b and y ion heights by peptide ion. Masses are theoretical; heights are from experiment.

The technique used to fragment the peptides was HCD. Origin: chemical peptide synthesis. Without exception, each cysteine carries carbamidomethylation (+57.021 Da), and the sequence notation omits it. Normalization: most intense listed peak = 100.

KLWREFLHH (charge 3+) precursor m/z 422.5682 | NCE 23
156.077 65 y1
242.186 1 b2
293.136 2 y2
406.220 1 y3
419.720 2 y6(2+)
487.285 2 b7(2+)
512.759 58 y7(2+)
555.814 66 b8(2+)
569.301 100 y8(2+)
973.562 5 b7

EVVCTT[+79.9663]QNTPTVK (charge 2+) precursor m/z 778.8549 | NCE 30
147.113 24 y1
229.118 71 b2
246.181 9 y2
328.187 25 b3
347.229 8 y3
444.282 100 y4
545.329 19 y5
615.265 41 y10(2+)
659.372 33 y6
664.799 30 y11(2+)
787.431 14 y7
968.445 15 y8
1069.493 29 y9
1229.523 27 y10
1328.592 15 y11

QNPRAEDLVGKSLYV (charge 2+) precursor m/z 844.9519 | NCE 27
243.109 13 b2
281.150 18 y2
604.823 23 b11(2+)
648.339 83 b12(2+)
666.382 29 y6
704.881 78 b13(2+)
723.901 15 y13(2+)
786.412 65 b14(2+)
811.369 35 b7
878.535 11 y8
924.453 28 b8
1023.522 100 b9
1080.543 25 b10
1208.638 19 b11

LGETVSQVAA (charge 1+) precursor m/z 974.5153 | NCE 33
161.092 15 y2
171.113 51 b2
260.160 24 y3
300.155 90 b3
388.219 16 y4
401.203 100 b4
475.251 12 y5
500.271 72 b5
587.304 31 b6
675.367 4 y7
715.362 72 b7
814.430 45 b8
885.468 15 b9

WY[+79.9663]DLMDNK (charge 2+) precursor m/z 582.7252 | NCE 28
147.113 26 y1
261.156 100 y2
376.183 35 y3
430.116 37 b2
507.223 29 y4
545.143 51 b3
620.307 29 y5
658.227 28 b4
735.334 63 y6
789.268 10 b5
904.295 24 b6
978.364 81 y7

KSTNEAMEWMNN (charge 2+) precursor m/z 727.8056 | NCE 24
133.061 37 y1
247.104 100 y2
378.144 34 y3
446.197 6 b8(2+)
539.237 25 b9(2+)
560.267 13 b5
564.224 21 y4
604.757 24 b10(2+)
631.305 18 b6
693.266 15 y5
762.345 38 b7
891.388 72 b8
1077.467 88 b9
1208.507 66 b10
1322.550 13 b11

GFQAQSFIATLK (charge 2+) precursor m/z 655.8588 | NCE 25
147.113 18 y1
205.097 35 b2
260.197 24 y2
333.156 68 b3
361.245 30 y3
404.193 34 b4
432.282 39 y4
454.266 4 y8(2+)
532.251 9 b5
545.366 16 y5
553.814 27 y10(2+)
619.283 6 b6
627.348 2 y11(2+)
692.434 23 y6
766.352 2 b7
779.466 63 y7
879.436 4 b8
907.525 50 y8
950.473 4 b9
978.562 100 y9
1051.521 4 b10
1106.620 16 y10
1164.605 2 b11

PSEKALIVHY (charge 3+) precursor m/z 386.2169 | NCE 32
182.081 19 y1
185.092 10 b2
257.137 4 b5(2+)
313.679 2 b6(2+)
314.135 9 b3
319.140 100 y2
418.208 25 y3
422.258 5 y7(2+)
442.230 10 b4
513.267 12 b5
530.295 5 y9(2+)
531.293 17 y4
626.351 11 b6
644.377 10 y5
715.414 10 y6
739.435 7 b7
843.509 3 y7

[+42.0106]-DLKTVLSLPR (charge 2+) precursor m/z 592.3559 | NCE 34
175.119 13 y1
271.129 6 b2
272.172 11 y2
385.256 7 y3
399.224 4 b3
457.295 24 y8(2+)
472.288 28 y4
500.271 9 b4
513.837 21 y9(2+)
585.372 43 y5
599.340 3 b5
684.440 44 y6
785.488 100 y7
913.583 23 y8

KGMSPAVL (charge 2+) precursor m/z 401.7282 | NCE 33
132.102 79 y1
186.124 5 b2
231.170 14 y2
251.128 2 b5(2+)
317.164 5 b3
404.196 21 b4
501.249 3 b5
572.286 100 b6
671.354 34 b7

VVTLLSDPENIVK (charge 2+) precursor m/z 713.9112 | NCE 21
147.113 20 y1
199.144 51 b2
246.181 25 y2
300.192 47 b3
359.265 5 y3
413.276 52 b4
473.308 4 y4
507.777 10 y9(2+)
526.360 61 b5
564.319 5 y10(2+)
613.392 12 b6
614.843 54 y11(2+)
664.377 4 y12(2+)
699.404 52 y6
728.419 14 b7
814.430 31 y7
901.463 100 y8
1014.547 48 y9
1068.557 1 b10
1127.631 13 y10
1181.641 6 b11
1228.678 26 y11
1280.710 4 b12